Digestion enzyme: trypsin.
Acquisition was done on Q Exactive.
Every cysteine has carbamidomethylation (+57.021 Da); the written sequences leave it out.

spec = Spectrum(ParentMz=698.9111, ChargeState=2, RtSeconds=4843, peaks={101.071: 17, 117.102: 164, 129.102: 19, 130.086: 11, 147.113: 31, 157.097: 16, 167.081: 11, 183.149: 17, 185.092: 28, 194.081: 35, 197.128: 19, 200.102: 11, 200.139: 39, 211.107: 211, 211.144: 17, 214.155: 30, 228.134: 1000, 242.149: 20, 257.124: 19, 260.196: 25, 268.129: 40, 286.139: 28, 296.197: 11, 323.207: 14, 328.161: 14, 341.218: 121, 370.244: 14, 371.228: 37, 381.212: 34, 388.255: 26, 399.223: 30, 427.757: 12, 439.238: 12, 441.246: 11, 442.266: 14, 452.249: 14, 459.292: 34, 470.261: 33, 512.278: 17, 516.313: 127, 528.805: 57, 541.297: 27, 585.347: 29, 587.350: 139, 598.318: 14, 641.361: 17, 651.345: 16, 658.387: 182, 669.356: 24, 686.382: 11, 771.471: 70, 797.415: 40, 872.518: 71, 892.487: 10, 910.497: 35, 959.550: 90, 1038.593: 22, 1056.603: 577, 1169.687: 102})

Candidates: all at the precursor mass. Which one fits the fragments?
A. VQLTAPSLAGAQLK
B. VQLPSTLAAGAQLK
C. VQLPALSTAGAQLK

Select B (VQLPSTLAAGAQLK). The counts of b and y ions that match are 13 for A, 16 for B and 13 for C.

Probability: 0.99
Annotation: b2 228.134 | y11 1056.603 | b2-NH3 211.107 | y7 658.387 | y6 587.350 | y5 516.313 | b3 341.218 | y12 1169.687 | y10 959.550 | y9 872.518 | y8 771.471 | y11 2+ 528.805 | int(PST-H2O) 268.129 | a2 200.139 | y3-NH3 371.228 | y4 459.292 | int(PSTLA) 470.261 | y1 147.113 | int(LPST) 399.223 | int(QL-CO) 214.155 | y12 2+ 585.347 | int(PS) 185.092 | int(PST) 286.139 | int(PSTLAA) 541.297 | y3 388.255 | y2 260.196 | y11-H2O 1038.593 | int(QL) 242.149 | y1-H2O 129.102 | int(GAQ) 257.124 | int(LP-CO) 183.149 | int(LP) 211.144 | Imm-Q 101.071 | y7-NH3 641.361 | int(PS-CO) 157.097 | y4-NH3 442.266 | y3-H2O 370.244 | b3-H2O 323.207 | int(AGAQ) 328.161 | y9-H2O 2+ 427.757 | int(PS-H2O) 167.081 | int(AQ) 200.102 | y1-NH3 130.086